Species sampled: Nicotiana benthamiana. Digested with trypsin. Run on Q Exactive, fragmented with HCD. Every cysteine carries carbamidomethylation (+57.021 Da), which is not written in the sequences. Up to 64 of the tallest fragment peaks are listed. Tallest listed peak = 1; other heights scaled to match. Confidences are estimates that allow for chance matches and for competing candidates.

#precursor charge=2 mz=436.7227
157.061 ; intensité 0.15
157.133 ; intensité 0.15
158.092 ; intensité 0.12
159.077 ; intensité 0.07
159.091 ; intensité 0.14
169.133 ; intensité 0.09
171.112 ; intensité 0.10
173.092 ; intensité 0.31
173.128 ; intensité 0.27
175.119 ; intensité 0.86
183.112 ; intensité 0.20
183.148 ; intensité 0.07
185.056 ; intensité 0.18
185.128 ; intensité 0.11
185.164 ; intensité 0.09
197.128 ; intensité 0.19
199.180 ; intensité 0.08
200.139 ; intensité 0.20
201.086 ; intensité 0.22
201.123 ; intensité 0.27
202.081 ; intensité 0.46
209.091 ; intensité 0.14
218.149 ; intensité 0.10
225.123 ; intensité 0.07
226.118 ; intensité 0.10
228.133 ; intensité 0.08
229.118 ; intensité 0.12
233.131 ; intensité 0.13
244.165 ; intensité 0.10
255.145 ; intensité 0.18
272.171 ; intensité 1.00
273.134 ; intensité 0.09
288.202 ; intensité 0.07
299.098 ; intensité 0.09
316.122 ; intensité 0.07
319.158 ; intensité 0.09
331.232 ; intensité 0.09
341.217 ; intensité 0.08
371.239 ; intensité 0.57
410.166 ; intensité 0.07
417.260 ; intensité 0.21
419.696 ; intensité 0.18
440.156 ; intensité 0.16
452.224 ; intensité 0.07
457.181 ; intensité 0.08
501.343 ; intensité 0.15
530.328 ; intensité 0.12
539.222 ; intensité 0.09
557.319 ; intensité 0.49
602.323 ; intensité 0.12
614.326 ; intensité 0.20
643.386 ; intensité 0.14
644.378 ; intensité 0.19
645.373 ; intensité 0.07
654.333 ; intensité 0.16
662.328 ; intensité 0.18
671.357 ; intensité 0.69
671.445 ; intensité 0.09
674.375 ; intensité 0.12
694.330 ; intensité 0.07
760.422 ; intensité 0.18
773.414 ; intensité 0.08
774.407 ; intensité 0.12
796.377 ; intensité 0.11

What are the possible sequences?
SNNWVPR
Estimated probability: 99%

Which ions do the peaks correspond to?
y1-NH3 158.092 | imm(W) 159.091 | VP-CO internal 169.133 | y1 175.119 | b2-NH3 185.056 | VP internal 197.128 | b2 202.081 | y2-NH3 255.145 | y2 272.171 | b3-NH3 299.098 | b3 316.122 | y3 371.239 | y4 557.319 | y5-NH3 654.333 | y5 671.357

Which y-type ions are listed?
y1, y2, y3, y4 and y5.